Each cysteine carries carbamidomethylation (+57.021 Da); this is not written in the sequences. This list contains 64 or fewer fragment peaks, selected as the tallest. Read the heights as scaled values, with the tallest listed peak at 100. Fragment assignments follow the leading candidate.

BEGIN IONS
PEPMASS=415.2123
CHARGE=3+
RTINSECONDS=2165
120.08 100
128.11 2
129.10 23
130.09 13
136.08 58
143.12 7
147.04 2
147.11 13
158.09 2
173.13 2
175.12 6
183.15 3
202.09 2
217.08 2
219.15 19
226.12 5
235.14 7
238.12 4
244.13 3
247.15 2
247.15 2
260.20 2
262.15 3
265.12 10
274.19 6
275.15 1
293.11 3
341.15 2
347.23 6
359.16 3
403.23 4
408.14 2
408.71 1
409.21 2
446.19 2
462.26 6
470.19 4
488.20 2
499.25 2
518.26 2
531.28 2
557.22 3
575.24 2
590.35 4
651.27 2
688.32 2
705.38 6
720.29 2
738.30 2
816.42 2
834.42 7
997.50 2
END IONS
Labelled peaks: immonium F 120.08 | y1-H2O 129.10 | y1-NH3 130.09 | immonium Y 136.08 | y1 147.11 | a2 219.15 | DK internal 244.13 | y2 260.20 | YE-CO internal 265.12 | YE internal 293.11 | y3 347.23 | DKD internal 359.16 | YED internal 408.14 | y7-H2O++ 408.71 | precursor-H2O+++ 409.21 | DKDS internal 446.19 | y4 462.26 | EDKD internal 488.20 | y8++ 499.25 | y5 590.35 | y6 705.38 | y7 834.42
First choice: FVYEDKDSIK, confident
Modifications: none
Molecular formula: C57H86N12O19
Bonds covered: 8 of 9
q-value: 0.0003
Protein: Formate--tetrahydrofolate ligase (fhs, Q73RR6)
Protein's organism: Treponema denticola
Observed mass: 1242.615 Da
Order taken from the database: F1-V2

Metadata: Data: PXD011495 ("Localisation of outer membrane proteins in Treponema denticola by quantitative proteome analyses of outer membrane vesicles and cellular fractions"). The sample is from Treponema denticola ATCC 35405. Recorded for this sample: strain: ATCC 35405. The peptides result from digestion with trypsin. Instrument: Q Exactive (fragmentation by HCD).